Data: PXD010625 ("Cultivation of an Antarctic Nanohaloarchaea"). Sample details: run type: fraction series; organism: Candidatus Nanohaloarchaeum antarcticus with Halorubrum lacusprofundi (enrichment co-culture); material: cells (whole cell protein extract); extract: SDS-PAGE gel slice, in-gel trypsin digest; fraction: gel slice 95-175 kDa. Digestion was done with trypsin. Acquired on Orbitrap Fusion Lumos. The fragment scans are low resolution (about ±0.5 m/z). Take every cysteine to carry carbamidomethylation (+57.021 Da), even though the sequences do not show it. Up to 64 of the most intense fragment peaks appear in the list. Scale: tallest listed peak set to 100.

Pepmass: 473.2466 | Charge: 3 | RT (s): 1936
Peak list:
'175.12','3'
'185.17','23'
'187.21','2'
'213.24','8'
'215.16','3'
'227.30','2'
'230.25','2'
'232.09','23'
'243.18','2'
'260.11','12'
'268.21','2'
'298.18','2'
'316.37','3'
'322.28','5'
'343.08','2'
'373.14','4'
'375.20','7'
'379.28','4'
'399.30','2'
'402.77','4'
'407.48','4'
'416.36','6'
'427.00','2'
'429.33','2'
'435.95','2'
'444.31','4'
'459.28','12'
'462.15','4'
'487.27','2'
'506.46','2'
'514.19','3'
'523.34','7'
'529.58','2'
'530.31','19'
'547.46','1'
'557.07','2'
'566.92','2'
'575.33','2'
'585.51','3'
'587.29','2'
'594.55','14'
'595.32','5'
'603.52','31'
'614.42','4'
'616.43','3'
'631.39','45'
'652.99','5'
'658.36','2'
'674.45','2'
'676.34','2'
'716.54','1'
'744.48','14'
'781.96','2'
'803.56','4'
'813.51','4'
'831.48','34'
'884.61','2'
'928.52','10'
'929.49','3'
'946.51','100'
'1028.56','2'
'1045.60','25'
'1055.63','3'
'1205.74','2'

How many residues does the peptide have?
It has 12 residues.

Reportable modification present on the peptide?
None to report.

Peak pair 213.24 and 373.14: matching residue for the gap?
Gap 159.90: cysteine (C) with carbamidomethylation, residue mass 160.03.

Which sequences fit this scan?
IVCVDSLTAHFR, high

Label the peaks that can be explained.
{"175.12": "y1", "322.28": "y2", "459.28": "y3", "530.31": "y4", "631.39": "y5", "744.48": "y6", "831.48": "y7", "416.36": "y7^2", "946.51": "y8", "1045.60": "y9", "523.34": "y9^2", "603.52": "y10^2", "652.99": "y11^2", "213.24": "b2", "373.14": "b3", "587.29": "b5", "674.45": "b6", "813.51": "y7-H2O", "928.52": "y8-H2O", "1028.56": "y9-NH3", "594.55": "y10-H2O^2", "185.17": "a2", "444.31": "a4"}